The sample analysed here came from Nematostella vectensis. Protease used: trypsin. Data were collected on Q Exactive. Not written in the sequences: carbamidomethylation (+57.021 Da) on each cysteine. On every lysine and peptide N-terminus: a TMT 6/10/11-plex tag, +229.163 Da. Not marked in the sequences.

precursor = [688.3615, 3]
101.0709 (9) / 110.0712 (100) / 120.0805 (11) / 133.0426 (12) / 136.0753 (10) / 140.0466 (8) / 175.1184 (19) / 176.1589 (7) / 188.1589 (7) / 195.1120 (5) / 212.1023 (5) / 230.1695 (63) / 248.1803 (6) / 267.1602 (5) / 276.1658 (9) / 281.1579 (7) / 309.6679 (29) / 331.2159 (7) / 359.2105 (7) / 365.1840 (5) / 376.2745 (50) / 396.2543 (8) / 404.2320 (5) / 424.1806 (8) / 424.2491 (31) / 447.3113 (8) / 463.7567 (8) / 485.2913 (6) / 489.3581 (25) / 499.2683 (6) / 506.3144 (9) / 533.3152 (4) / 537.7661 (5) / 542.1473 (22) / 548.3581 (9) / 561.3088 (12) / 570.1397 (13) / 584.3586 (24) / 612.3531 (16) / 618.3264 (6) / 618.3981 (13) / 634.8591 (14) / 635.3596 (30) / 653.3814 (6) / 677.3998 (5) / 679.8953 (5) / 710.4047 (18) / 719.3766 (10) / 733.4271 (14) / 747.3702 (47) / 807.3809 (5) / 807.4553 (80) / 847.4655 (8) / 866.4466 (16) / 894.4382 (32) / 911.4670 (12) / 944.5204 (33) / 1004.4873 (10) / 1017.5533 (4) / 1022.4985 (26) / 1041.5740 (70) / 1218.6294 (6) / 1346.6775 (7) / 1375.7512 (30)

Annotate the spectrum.
101.0709 (imm(Q)); 110.0712 (imm(H)); 120.0805 (imm(F)); 195.1120 (internal PP); 212.1023 (internal PN); 230.1695 (intact tag); 281.1579 (b3 2+); 309.6679 (b4 2+); 365.1840 (b5-H2O 2+); 376.2745 (y1); 396.2543 (a2); 424.1806 (internal PPND); 424.2491 (b2); 463.7567 (y6-H2O 2+); 489.3581 (y2); 533.3152 (a3); 561.3088 (b3); 618.3264 (b4); 618.3981 (y3); 719.3766 (a5); 733.4271 (y4); 747.3702 (b5); 847.4655 (y5); 866.4466 (a6); 894.4382 (b6); 944.5204 (y6); 1004.4873 (b7-H2O); 1022.4985 (b7); 1041.5740 (y7)

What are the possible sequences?
GHHGEFQPPNDELK - almost certain, 99%

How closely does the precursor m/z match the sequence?
Theoretical m/z 688.3619; mass error -0.5 ppm.

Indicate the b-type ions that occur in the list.
b2, b3, b4, b5, b6 and b7.

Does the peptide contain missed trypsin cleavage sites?
Missed cleavages: none.